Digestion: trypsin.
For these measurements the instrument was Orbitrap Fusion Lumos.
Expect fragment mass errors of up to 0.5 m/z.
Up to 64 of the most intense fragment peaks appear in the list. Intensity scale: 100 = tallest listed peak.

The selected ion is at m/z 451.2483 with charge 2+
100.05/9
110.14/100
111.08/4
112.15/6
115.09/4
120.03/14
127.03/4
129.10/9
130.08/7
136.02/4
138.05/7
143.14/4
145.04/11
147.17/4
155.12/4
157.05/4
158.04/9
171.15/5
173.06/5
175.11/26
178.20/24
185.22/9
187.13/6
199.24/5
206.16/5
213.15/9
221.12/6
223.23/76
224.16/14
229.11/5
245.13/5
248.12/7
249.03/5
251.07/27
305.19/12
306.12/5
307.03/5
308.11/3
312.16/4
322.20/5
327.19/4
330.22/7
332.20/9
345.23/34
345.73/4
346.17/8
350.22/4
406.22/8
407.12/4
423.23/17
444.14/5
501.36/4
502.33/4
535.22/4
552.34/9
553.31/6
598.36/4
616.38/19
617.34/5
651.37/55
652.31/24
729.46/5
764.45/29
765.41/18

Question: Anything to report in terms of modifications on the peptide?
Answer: None to report.

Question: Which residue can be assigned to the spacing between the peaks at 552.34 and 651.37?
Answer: The difference is 99.03, which corresponds to valine (V), residue mass 99.07.

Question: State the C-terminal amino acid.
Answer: Residue: arginine (R).

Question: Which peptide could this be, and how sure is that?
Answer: HIVETFR - 0.99

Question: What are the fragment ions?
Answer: 223.23 a2; 651.37 y5; 764.45 y6; 251.07 b2; 175.11 y1; 652.31 y5+i; 765.41 y6+i; 423.23 y3; 120.03 Imm-F; 305.19 y2-17; 158.04 y1-17; 332.20 b3-18; 552.34 y4; 406.22 y3-17; 535.22 y4-17; 350.22 b3

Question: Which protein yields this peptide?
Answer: PsbP C-terminal domain-containing protein (CHLRE_03g198850v5, A8IXV0), residues 240 to 246; number of other genes with the same peptide: 1.